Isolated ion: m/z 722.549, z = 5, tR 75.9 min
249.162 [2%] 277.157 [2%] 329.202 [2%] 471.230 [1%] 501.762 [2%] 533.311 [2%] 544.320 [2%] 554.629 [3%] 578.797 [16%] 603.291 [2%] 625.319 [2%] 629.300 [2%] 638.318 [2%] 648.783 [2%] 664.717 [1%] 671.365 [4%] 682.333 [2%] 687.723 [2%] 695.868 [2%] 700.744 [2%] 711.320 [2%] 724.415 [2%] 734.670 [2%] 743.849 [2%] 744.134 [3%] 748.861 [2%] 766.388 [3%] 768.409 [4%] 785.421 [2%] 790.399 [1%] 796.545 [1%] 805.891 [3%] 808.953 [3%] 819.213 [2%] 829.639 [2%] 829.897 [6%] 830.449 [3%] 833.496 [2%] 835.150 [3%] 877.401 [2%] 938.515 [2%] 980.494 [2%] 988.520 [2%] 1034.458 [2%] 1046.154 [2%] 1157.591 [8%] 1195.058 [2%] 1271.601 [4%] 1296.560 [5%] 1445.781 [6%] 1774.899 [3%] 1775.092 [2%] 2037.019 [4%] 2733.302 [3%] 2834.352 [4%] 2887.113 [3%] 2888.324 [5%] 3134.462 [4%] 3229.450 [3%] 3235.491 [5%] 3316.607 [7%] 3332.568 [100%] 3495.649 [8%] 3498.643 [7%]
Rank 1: IYPTYHTAFDTFDYVDKFLDPGFSSHQAVAR - 99%
Matched intensity: 59%
Bonds covered: 17 of 30
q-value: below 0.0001
Organism: Bos taurus
Measured neutral mass: 3607.709 Da
Stretches of unproven order: A8-D13, F18-L19, P21-G22, F23-S24, S25-H26, Q27-R31
Interpreted peaks: 544.320 -> y5 | 768.409 -> y7 | 501.762 -> y9^2 | 578.797 -> y11^2 | 1271.601 -> y12 | 766.388 -> y14^2 | 830.449 -> y15^2 | 1774.899 -> y16 | 625.319 -> y17^3 | 2037.019 -> y18 | 2733.302 -> y24 | 2834.352 -> y25 | 3134.462 -> y27 | 3235.491 -> y28 | 3332.568 -> y29 | 3495.649 -> y30 | 277.157 -> b2 | 638.318 -> b5 | 249.162 -> a2

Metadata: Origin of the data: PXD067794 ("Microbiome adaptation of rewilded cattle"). Taxon: Bos taurus. The study examines the gut microbiome of a herd of rewilded cattle foraging on forest plants, grasses and seaweeds, using metagenomics, metaproteomics and plant DNA sequencing. Faecal samples from one collection period were analysed by metaproteomics to see which forages are digested and how microbial functions look. Recorded for this sample: material: feces; setting: rewilded free-ranging herd, forest and coastal foraging; extract: microbial cell protein, in-gel tryptic digest. enzyme=trypsin. Measured on timsTOF Pro.